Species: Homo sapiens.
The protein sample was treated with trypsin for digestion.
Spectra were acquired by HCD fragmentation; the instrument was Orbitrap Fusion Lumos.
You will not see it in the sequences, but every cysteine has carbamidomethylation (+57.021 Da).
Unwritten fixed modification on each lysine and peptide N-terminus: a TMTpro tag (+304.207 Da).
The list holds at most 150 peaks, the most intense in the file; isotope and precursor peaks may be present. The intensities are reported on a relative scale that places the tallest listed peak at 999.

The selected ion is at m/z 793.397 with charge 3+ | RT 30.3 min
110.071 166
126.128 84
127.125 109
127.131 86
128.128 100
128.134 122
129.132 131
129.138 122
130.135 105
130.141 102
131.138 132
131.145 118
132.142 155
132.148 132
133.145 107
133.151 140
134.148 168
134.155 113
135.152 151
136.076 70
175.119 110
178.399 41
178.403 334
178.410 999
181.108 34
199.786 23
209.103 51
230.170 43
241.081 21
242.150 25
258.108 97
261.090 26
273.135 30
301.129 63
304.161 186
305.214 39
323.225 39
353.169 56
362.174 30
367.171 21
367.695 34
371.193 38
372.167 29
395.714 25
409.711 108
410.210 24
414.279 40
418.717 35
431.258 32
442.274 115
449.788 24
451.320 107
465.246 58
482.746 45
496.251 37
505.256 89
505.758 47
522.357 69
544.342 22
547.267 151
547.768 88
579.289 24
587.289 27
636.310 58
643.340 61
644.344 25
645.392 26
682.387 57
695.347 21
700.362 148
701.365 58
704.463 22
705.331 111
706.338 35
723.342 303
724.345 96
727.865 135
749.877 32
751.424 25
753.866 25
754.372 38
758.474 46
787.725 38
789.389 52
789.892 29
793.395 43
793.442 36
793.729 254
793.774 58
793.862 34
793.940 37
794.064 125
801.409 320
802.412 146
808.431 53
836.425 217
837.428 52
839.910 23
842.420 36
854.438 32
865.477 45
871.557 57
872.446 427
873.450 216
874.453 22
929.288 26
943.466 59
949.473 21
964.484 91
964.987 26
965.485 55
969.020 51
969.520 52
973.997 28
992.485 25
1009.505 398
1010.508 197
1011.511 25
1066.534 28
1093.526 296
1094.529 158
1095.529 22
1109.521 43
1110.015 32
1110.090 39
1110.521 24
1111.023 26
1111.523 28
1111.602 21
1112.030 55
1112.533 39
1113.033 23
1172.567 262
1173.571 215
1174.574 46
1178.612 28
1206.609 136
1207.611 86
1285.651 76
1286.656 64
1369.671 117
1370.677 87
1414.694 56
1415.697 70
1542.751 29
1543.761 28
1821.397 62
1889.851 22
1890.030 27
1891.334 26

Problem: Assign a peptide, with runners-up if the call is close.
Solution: CGGGSLQEIYHATGPLEER
Match probability: 99%

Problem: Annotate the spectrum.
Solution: 110.071 (immonium H), 126.128 (tag reporter), 127.125 (tag reporter), 127.131 (tag reporter), 128.128 (tag reporter), 128.134 (tag reporter), 129.132 (tag reporter), 129.138 (tag reporter), 130.135 (tag reporter), 130.141 (tag reporter), 131.138 (tag reporter), 131.145 (tag reporter), 132.142 (tag reporter), 132.148 (tag reporter), 133.145 (tag reporter), 133.151 (tag reporter), 134.148 (tag reporter), 134.155 (tag reporter), 135.152 (tag reporter), 136.076 (immonium Y), 175.119 (y(1)), 181.108 (HA-CO internal), 209.103 (HA internal), 242.150 (LQ internal), 258.108 (QE internal), 273.135 (YH-CO internal), 301.129 (YH internal), 304.161 (y(2)), 305.214 (intact tag), 367.171 (HATG internal), 371.193 (LQE internal), 372.167 (YHA internal), 465.246 (b(1)), 496.251 (y(9)-H2O(2+)), 505.256 (y(9)(2+)), 505.758 (y(9)(2+) 13C), 579.289 (b(3)), 636.310 (b(4)), 643.340 (y(5)), 644.344 (y(5) 13C), 695.347 (a(5)), 700.362 (y(6)), 701.365 (y(6) 13C), 705.331 (b(5)-H2O), 706.338 (b(5)-H2O 13C), 723.342 (b(5)), 724.345 (b(5) 13C), 753.866 (b(11)(2+)), 754.372 (b(11)(2+) 13C), 787.725 (precursor-NH3(3+)), 789.389 (b(12)(2+)), 789.892 (b(12)(2+) 13C), 793.395 (precursor(3+)), 801.409 (y(7)), 802.412 (y(7) 13C), 808.431 (a(6)), 836.425 (b(6)), 837.428 (b(6) 13C), 839.910 (b(13)(2+)), 854.438 (y(8)-H2O), 872.446 (y(8)), 873.450 (y(8) 13C), 874.453 (y(8) 13C2), 964.484 (b(7)), 965.485 (b(7) 13C), 992.485 (y(9)-NH3), 1009.505 (y(9)), 1010.508 (y(9) 13C), 1011.511 (y(9) 13C2), 1093.526 (b(8)), 1094.529 (b(8) 13C), 1095.529 (b(8) 13C2), 1172.567 (y(10)), 1173.571 (y(10) 13C), 1174.574 (y(10) 13C2), 1178.612 (a(9)), 1206.609 (b(9)), 1207.611 (b(9) 13C), 1285.651 (y(11)), 1286.656 (y(11) 13C), 1369.671 (b(10)), 1370.677 (b(10) 13C), 1414.694 (y(12)), 1415.697 (y(12) 13C), 1542.751 (y(13)), 1543.761 (y(13) 13C)

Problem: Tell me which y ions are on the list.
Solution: y1, y2, y5, y6, y7, y8, y9, y10, y11, y12 and y13.

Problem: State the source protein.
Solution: Mitogen-activated protein kinase kinase kinase kinase 2 (MAP4K2, Q12851), residues 93 to 111.

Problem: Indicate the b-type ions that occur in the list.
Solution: b1, b3, b4, b5, b6, b7, b8, b9, b10, b11, b12 and b13.